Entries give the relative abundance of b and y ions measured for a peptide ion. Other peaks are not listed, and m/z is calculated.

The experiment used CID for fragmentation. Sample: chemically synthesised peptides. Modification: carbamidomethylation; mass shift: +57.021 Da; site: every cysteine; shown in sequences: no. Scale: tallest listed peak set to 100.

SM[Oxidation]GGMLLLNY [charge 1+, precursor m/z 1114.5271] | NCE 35
349.1176 / 1 "b4"
409.2082 / 3 "y3"
480.1581 / 3 "b5"
522.2922 / 4 "y4"
593.2422 / 21 "b6"
635.3763 / 10 "y5"
706.3262 / 61 "b7"
766.4167 / 3 "y6"
819.4103 / 99 "b8"
823.4382 / 2 "y7"
880.4597 / 18 "y8"
933.4532 / 100 "b9"
1027.4951 / 1 "y9"

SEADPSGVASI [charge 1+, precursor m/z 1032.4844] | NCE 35
389.2395 / 1 "y4"
403.1460 / 2 "b4"
446.2609 / 1 "y5"
500.1987 / 1 "b5"
533.2930 / 1 "y6"
587.2308 / 4 "b6"
630.3457 / 54 "y7"
644.2522 / 6 "b7"
743.3206 / 100 "b8"
745.3727 / 10 "y8"
814.3577 / 77 "b9"
816.4098 / 9 "y9"
901.3898 / 63 "b10"

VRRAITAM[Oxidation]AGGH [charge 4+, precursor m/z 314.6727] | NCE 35
138.0975 / 1 "b3³⁺"
156.0768 / 2 "y1"
171.0820 / 1 "y4²⁺"
206.6426 / 1 "b3²⁺"
213.0982 / 4 "y2"
233.1538 / 1 "b6³⁺"
242.1611 / 1 "b4²⁺"
244.5997 / 1 "y5²⁺"
256.1768 / 1 "b2"
270.1197 / 12 "y3"
280.1183 / 1 "y6²⁺"
298.7032 / 88 "b5²⁺"
305.8446 / 13 "b8³⁺"
329.5237 / 4 "b9³⁺"
334.1713 / 1 "y10³⁺"
341.1568 / 34 "y4"
348.5308 / 1 "b10³⁺"
349.2270 / 2 "b6²⁺"
384.7456 / 100 "b7²⁺"
387.1842 / 1 "y8²⁺"
412.2779 / 1 "b3"
458.2633 / 25 "b8²⁺"
483.3150 / 1 "b4"
488.1922 / 1 "y5"
493.7818 / 1 "b9²⁺"
522.2925 / 1 "b10²⁺"
559.2293 / 1 "y6"
596.3991 / 1 "b5"

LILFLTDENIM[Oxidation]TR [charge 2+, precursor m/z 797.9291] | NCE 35
227.1754 / 2 "b2"
276.1666 / 7 "y2"
340.2595 / 12 "b3"
423.2020 / 25 "y3"
487.3279 / 30 "b4"
498.2267 / 1 "y8²⁺"
536.2861 / 12 "y4"
554.7688 / 5 "y9²⁺"
600.4119 / 27 "b5"
628.3030 / 15 "y10²⁺"
650.3290 / 25 "y5"
684.8450 / 59 "y11²⁺"
701.4596 / 17 "b6"
741.3871 / 3 "y12²⁺"
779.3716 / 35 "y6"
816.4866 / 8 "b7"
894.3986 / 56 "y7"
945.5292 / 12 "b8"
995.4462 / 100 "y8"
1059.5721 / 10 "b9"
1108.5303 / 52 "y9"
1172.6561 / 22 "b10"
1255.5988 / 30 "y10"
1319.6915 / 12 "b11"
1368.6827 / 9 "y11"
1420.7393 / 3 "b12"

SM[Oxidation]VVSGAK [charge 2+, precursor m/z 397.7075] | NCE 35
147.1128 / 3 "y1"
218.1499 / 11 "y2"
231.1396 / 1 "y5²⁺"
235.0747 / 32 "b2"
275.1714 / 4 "y3"
280.6738 / 1 "y6²⁺"
334.1431 / 18 "b3"
354.1915 / 9 "y7²⁺"
362.2034 / 15 "y4"
433.2115 / 4 "b4"
461.2718 / 36 "y5"
520.2436 / 3 "b5"
560.3402 / 100 "y6"
577.2650 / 1 "b6"
648.3021 / 2 "b7"
707.3756 / 1 "y7"

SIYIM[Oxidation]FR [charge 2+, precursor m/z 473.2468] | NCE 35
175.1190 / 1 "y1"
201.1234 / 34 "b2"
291.6570 / 1 "y4²⁺"
322.1874 / 6 "y2"
364.1867 / 15 "b3"
373.1887 / 71 "y5²⁺"
429.7307 / 1 "y6²⁺"
469.2228 / 1 "y3"
477.2708 / 2 "b4"
582.3068 / 23 "y4"
624.3062 / 3 "b5"
745.3702 / 100 "y5"
771.3746 / 1 "b6"
858.4542 / 1 "y6"

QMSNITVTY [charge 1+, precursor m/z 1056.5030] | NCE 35
347.1384 / 1 "b3"
382.1973 / 1 "y3"
461.1813 / 3 "b4"
483.2449 / 3 "y4"
574.2654 / 14 "b5"
596.3290 / 1 "y5"
675.3130 / 16 "b6"
710.3719 / 2 "y6"
774.3815 / 100 "b7"
797.4039 / 3 "y7"
875.4291 / 50 "b8"
928.4445 / 1 "y8"

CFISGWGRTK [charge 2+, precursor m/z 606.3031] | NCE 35
248.1605 / 3 "y2"
308.1064 / 33 "b2"
324.1848 / 1 "y5²⁺"
352.6956 / 1 "y6²⁺"
396.2116 / 4 "y7²⁺"
404.2616 / 5 "y3"
421.1904 / 32 "b3"
452.7536 / 8 "y8²⁺"
461.2831 / 23 "y4"
482.7265 / 4 "b8²⁺"
508.2224 / 7 "b4"
526.2878 / 6 "y9²⁺"
533.2504 / 7 "b9²⁺"
565.2439 / 12 "b5"
647.3624 / 15 "y5"
704.3839 / 44 "y6"
751.3232 / 5 "b6"
791.4158 / 100 "y7"
808.3447 / 2 "b7"
904.4999 / 50 "y8"
964.4458 / 8 "b8"
1051.5684 / 1 "y9"
1065.4934 / 13 "b9"

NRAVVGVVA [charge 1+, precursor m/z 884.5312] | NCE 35
271.1513 / 8 "b2"
288.1918 / 1 "y3"
342.1884 / 4 "b3"
345.2133 / 1 "y4"
441.2568 / 9 "b4"
444.2816 / 4 "y5"
540.3253 / 9 "b5"
543.3501 / 2 "y6"
597.3467 / 11 "b6"
614.3872 / 2 "y7"
696.4152 / 29 "b7"
770.4883 / 8 "y8"
795.4835 / 100 "b8"